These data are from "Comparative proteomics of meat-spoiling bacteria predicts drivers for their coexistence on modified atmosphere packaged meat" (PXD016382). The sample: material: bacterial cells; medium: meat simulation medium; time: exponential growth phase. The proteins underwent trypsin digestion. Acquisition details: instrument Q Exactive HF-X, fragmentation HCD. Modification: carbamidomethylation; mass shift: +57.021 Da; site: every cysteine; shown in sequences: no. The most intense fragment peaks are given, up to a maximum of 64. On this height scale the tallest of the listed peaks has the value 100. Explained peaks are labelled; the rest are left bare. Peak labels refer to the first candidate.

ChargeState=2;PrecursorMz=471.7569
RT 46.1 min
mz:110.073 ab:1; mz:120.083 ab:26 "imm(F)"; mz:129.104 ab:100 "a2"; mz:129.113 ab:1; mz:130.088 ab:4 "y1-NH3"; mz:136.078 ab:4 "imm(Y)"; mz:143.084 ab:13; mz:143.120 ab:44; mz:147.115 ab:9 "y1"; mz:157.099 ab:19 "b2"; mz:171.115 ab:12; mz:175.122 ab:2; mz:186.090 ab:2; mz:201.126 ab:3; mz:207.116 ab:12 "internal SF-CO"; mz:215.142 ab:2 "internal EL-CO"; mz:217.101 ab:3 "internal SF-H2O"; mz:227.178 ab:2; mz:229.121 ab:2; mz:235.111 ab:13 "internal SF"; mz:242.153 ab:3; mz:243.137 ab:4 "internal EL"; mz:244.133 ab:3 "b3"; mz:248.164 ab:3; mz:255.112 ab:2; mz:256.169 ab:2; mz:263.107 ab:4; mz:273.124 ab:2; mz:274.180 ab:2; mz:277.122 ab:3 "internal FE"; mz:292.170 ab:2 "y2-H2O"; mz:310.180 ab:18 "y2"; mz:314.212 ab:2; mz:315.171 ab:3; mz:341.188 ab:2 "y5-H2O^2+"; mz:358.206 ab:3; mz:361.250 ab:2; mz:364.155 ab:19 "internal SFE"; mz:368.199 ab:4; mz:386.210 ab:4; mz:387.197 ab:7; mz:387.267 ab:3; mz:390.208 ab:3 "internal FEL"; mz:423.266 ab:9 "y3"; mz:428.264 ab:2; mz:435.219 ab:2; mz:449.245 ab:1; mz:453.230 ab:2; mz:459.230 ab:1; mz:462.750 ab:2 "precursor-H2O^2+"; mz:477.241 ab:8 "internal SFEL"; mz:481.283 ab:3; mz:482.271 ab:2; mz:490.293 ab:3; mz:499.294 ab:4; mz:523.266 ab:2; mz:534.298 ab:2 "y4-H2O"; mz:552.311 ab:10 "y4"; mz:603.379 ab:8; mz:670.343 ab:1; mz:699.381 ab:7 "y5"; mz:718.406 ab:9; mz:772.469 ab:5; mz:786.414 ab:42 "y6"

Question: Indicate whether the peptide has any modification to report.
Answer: No.

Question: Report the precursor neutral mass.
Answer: In daltons, 941.499, from (m/z − 1.00728) × 2.

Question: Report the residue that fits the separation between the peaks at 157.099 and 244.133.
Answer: The spacing comes out at 87.034. That corresponds to serine (S), residue mass 87.032.

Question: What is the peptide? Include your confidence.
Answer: {"GVSFELYK": 0.99}